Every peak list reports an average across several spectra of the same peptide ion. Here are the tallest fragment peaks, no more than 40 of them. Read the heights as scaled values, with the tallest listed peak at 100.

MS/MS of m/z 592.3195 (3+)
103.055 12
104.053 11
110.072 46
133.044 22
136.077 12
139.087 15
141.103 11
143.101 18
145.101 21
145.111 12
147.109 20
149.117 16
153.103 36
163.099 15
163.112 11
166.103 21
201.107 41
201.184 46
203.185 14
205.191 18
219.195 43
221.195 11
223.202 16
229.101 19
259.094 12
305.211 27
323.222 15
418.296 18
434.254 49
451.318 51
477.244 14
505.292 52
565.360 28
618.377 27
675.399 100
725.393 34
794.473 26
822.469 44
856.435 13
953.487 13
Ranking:
1) [iTRAQ8plex]-EALGFPMC[Carbamidomethyl]NK[iTRAQ8plex]	0.99
Formula: C64[13C]14H127N19[15N]2O21S2
Explained intensity: 55%
Bonds covered: 9 of 9
Protein: Glycine--tRNA ligase alpha subunit (glyQ, P00960)
Organism: Escherichia coli
Stretches of unproven order: none
Ions assigned:
m/z 675.399: b4
m/z 505.292: b2
m/z 451.318: y1
m/z 434.254: b1
m/z 822.469: b5
m/z 201.107: PM-CO internal
m/z 725.393: y3
m/z 565.360: y2
m/z 618.377: b3
m/z 305.211: tag ion
m/z 794.473: a5
m/z 133.044: imm C(cam)
m/z 229.101: PM internal
m/z 477.244: y5++
m/z 856.435: y4
m/z 953.487: y5
m/z 104.053: imm M

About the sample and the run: The analysed material came from Escherichia coli. Fragmentation method: HCD.